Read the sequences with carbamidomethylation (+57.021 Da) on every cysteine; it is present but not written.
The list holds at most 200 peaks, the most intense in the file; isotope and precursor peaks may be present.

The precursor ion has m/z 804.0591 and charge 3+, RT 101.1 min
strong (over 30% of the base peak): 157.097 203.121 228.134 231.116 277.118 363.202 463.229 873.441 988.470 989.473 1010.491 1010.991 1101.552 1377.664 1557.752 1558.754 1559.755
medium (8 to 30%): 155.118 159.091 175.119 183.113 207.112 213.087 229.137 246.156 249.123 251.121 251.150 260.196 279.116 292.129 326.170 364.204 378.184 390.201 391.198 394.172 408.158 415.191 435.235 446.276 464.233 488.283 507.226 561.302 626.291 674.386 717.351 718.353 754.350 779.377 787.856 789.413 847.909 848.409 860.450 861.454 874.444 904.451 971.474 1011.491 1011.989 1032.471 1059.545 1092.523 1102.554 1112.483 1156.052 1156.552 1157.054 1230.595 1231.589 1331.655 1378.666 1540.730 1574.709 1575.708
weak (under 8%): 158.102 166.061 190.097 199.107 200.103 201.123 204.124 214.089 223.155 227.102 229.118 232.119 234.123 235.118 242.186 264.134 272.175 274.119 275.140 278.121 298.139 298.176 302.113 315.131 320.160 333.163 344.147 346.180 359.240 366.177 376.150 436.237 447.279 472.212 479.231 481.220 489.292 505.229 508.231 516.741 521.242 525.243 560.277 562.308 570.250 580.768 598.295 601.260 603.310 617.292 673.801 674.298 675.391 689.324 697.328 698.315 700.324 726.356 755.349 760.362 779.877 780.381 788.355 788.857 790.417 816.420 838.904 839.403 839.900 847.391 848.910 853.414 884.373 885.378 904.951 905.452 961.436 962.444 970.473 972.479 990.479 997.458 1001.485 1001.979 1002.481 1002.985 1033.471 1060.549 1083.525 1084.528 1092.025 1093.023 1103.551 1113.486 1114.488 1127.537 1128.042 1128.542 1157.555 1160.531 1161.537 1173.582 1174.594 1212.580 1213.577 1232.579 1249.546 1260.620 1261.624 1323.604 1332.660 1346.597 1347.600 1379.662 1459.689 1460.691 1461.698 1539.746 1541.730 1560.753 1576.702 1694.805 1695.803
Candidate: VGAYPDIHPEASNAQADIDWLK
P(correct): 99%
Formula: C108H160N28O35 | Monoisotopic mass: 2409.1601 Da | Precursor mass error: -1.9 ppm | Matched intensity: 48% | Bond coverage: 18 of 21 | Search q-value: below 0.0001 | Order not shown by the fragments: P5-D6, A14-Q15, L21-K22
Fragment matches:
  260.196 y2
  446.276 y3
  561.302 y4
  674.386 y5
  789.413 y6
  860.450 y7
  1059.545 y9
  1173.582 y10
  1260.620 y11
  1331.655 y12
  1460.691 y13
  1557.752 y14
  779.377 y14 2+
  1694.805 y15
  847.909 y15 2+
  904.451 y16 2+
  1010.491 y18 2+
  1092.025 y19 2+
  1127.537 y20 2+
  1156.052 y21 2+
  157.097 b2
  228.134 b3
  391.198 b4
  853.414 b8
  242.186 y2-H2O
  971.474 y8-NH3
  1539.746 y14-H2O
  1540.730 y14-NH3
  838.904 y15-H2O 2+
  1001.485 y18-H2O 2+
  1001.979 y18-NH3 2+
  363.202 a4
  292.129 internal GAY
  298.139 internal PEA
  315.131 internal QAD
  326.170 internal PDI
  344.147 internal DID
  366.177 internal DIH
  376.150 internal YPD
  463.229 internal PDIH
  570.250 internal PEASNA
  689.324 internal PDIHPE
  159.091 immonium W
  158.102 b2 M+1
  229.137 b3 M+1
  364.204 a4 M+1
  447.279 y3 M+1
  464.233 internal PDIH M+1
  562.308 y4 M+1
  675.391 y5 M+1
  779.877 y14 2+ M+1
  780.381 y14 2+ M+2
  790.417 y6 M+1
  839.403 y15-H2O 2+ M+1
  839.900 y15-H2O 2+ M+2
  848.409 y15 2+ M+1
  848.910 y15 2+ M+2
  861.454 y7 M+1
  904.951 y16 2+ M+1
  905.452 y16 2+ M+2
  972.479 y8-NH3 M+1
  1002.481 y18-NH3 2+ M+1
  1002.985 y18-NH3 2+ M+2
  1010.991 y18 2+ M+1
  1011.491 y18 2+ M+2
  1011.989 y18 2+ M+3
  1060.549 y9 M+1
  1092.523 y19 2+ M+1
  1093.023 y19 2+ M+2
  1128.042 y20 2+ M+1
  1128.542 y20 2+ M+2
  1156.552 y21 2+ M+1
  1157.054 y21 2+ M+2
  1157.555 y21 2+ M+3
  1174.594 y10 M+1
  1261.624 y11 M+1
  1332.660 y12 M+1
  1461.698 y13 M+1
  1541.730 y14-NH3 M+1
  1558.754 y14 M+1
  1559.755 y14 M+2
  1560.753 y14 M+3
  1695.803 y15 M+1

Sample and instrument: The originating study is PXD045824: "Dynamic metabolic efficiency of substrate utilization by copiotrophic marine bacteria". Organisms in this study: Alteromonas macleodii and Ruegeria pomeroyi DSS-3. The proteins underwent trypsin digestion. The peptides were measured on Orbitrap Fusion.